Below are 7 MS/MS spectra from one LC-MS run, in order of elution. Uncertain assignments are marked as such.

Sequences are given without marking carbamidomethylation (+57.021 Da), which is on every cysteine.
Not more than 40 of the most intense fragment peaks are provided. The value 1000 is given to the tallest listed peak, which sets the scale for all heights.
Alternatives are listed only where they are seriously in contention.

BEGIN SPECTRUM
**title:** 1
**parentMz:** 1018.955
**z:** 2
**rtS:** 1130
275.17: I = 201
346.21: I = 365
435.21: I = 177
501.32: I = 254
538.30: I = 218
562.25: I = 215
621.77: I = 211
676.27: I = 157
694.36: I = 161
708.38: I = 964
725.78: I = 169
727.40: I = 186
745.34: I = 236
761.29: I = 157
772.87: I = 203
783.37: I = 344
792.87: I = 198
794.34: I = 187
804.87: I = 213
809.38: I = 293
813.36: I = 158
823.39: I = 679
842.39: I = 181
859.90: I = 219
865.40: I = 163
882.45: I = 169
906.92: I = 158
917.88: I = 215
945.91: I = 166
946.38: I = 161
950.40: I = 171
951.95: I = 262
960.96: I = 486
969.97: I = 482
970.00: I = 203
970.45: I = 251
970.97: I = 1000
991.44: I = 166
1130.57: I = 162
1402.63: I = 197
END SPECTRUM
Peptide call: TLVHSSS(ph)DGHIDPQHAAGK, 0.50; TLVHSS(ph)SDGHIDPQHAAGK, 0.30; TLVHS(ph)SSDGHIDPQHAAGK, 0.05
Fragment ions for the first candidate:
275.17 → y3
346.21 → y4
708.38 → y7
823.39 → y8
1130.57 → y11
538.30 → b5
945.91 → b18++
694.36 → b7-H3PO4
809.38 → b8-H3PO4
969.97 → precursor-H3PO4++

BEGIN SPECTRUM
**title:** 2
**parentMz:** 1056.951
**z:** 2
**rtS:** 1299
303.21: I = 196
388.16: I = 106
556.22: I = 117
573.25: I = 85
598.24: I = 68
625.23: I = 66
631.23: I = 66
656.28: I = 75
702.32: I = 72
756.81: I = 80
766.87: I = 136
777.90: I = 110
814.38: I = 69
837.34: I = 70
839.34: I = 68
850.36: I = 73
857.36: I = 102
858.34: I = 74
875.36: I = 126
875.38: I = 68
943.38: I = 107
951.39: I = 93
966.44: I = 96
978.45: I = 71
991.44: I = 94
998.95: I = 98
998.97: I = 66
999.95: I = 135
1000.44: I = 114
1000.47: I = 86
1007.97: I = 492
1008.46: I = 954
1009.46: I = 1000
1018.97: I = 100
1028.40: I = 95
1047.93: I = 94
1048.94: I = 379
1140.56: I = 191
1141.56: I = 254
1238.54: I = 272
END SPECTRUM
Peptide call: NLCGQSSQPLNEEGS(ph)EKR, 0.90
Fragment ions:
303.21 → y2
656.28 → y5
1028.40 → y8
1238.54 → y10
943.38 → y16++
999.95 → y17++
388.16 → b3
573.25 → b5
875.36 → b8
1140.56 → y10-H3PO4
814.38 → y15-H3PO4++
991.44 → y17-NH3++
556.22 → b5-NH3
857.36 → b8-H2O
858.34 → b8-NH3
1007.97 → precursor-H3PO4++
1047.93 → precursor-H2O++
1008.46 → precursor-H3PO4++ 13C
1141.56 → y10-H3PO4 13C

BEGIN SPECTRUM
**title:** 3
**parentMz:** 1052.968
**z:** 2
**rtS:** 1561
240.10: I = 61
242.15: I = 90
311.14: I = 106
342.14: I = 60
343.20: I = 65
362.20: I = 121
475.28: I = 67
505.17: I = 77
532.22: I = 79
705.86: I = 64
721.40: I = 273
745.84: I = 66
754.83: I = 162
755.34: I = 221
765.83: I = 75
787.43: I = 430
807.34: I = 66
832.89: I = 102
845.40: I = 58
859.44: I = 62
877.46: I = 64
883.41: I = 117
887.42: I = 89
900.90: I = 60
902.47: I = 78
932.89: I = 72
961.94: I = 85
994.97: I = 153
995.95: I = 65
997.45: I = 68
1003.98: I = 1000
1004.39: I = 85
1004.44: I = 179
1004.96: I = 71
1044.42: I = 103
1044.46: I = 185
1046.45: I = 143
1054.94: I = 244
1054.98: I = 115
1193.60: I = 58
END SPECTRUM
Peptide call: LQTASDES(ph)YKDPTNIQSK, 0.50; LQTAS(ph)DESYKDPTNIQSK, 0.40
Fragment ions for the first candidate:
362.20 → y3
475.28 → y4
787.43 → y7
902.47 → y8
1193.60 → y10
242.15 → b2
343.20 → b3
832.89 → y15-H3PO4++
883.41 → y16-H3PO4++
887.42 → b16-H3PO4++
1003.98 → precursor-H3PO4++
1044.46 → precursor-NH3++

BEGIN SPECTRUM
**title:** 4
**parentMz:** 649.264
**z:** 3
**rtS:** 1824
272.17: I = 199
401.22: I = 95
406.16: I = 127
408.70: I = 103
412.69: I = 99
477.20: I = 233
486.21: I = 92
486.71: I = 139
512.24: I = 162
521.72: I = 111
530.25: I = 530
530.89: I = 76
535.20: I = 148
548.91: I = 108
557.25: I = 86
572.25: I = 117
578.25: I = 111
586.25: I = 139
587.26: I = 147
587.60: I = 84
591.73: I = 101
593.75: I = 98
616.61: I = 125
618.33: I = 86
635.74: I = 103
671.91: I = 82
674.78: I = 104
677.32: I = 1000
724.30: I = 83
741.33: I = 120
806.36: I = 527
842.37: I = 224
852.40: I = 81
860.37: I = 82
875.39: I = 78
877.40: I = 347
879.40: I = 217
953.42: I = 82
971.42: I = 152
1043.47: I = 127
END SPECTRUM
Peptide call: VSHQGYS(ph)TEAEFEEPR, 0.50; VS(ph)HQGYSTEAEFEEPR, 0.40; VSHQGYST(ph)EAEFEEPR, 0.05
Fragment ions for the first candidate:
272.17 → y2
530.25 → y4
677.32 → y5
806.36 → y6
877.40 → y7
535.20 → b9++
512.24 → y4-H2O
741.33 → b7-H3PO4
842.37 → b8-H3PO4
971.42 → b9-H3PO4
486.21 → b9-H3PO4++
586.25 → b11-H3PO4++
724.30 → b13-H3PO4++
616.61 → precursor-H3PO4+++
406.16 → EFE internal

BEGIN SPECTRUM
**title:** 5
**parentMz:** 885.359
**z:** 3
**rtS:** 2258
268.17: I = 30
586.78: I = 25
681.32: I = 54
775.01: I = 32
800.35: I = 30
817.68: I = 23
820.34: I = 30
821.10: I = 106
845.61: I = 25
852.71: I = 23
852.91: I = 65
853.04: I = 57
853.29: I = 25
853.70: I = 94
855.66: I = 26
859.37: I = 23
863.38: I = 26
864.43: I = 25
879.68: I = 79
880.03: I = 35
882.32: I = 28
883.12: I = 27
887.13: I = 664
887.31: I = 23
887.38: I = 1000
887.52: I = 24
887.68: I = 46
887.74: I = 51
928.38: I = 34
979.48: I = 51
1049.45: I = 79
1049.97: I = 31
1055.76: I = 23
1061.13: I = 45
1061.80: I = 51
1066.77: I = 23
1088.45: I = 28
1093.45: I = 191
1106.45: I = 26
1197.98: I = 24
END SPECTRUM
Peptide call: CGDSHPES(ph)PVGFGHMSTTGCVLNK, 0.55
Fragment ions:
979.48 → y9
852.91 → y16++
1049.45 → y19++
852.71 → precursor-H3PO4+++
879.68 → precursor-NH3+++

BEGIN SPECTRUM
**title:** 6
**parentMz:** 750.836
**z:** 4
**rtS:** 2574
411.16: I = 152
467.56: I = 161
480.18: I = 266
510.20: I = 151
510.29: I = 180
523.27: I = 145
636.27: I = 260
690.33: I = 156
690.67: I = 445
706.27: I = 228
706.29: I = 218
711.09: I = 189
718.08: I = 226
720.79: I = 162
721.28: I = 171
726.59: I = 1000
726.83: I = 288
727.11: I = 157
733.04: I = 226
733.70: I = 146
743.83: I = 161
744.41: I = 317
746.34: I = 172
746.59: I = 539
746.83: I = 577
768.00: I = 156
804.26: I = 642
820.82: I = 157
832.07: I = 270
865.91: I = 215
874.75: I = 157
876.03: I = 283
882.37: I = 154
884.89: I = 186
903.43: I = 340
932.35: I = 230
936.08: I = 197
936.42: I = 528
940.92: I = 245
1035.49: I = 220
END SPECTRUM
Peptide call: GHSES(ph)PEKPLEGNTCLSQMHSWAPLK, 0.55
Fragment ions:
690.33 → y18+++
733.04 → y19+++
936.08 → y24+++
411.16 → b4
804.26 → b7
932.35 → b8
636.27 → b11++
480.18 → b5-H3PO4
706.27 → b7-H3PO4
746.34 → precursor-H2O++++
746.59 → precursor-NH3++++
936.42 → y24+++ 13C

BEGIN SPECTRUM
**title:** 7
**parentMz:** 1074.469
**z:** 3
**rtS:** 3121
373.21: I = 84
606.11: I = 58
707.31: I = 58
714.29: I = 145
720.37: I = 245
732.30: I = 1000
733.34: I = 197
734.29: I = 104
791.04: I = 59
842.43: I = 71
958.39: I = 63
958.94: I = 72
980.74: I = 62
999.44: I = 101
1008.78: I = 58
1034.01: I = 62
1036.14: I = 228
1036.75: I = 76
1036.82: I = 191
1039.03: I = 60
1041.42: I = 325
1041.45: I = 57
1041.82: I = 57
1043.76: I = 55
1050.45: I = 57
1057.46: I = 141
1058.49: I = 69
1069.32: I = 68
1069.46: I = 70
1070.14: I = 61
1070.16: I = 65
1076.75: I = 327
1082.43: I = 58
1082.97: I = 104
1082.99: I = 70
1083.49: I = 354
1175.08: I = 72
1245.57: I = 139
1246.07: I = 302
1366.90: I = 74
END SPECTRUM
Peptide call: SCDGAAGLPEVPAESSSS(ph)PPGSEVASLTQPEK, 0.20; SCDGAAGLPEVPAESSSSPPGSEVAS(ph)LTQPEK, 0.15; SCDGAAGLPEVPAESSSSPPGSEVASLT(ph)QPEK, 0.05; SCDGAAGLPEVPAESSS(ph)SPPGSEVASLTQPEK, 0.05
Fragment ions for the first candidate:
373.21 → y3
720.37 → y14++
1082.99 → y21++
1245.57 → y24++
732.30 → b8
958.39 → b10
1057.46 → b11
714.29 → b8-H2O
1041.82 → precursor-H3PO4+++
1246.07 → y24++ 13C

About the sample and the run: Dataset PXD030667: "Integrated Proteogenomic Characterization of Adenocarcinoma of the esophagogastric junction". The specimen is from Homo sapiens. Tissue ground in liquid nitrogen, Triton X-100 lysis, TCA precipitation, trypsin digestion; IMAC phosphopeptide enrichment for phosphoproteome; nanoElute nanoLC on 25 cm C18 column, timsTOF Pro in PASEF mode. Protease used: trypsin.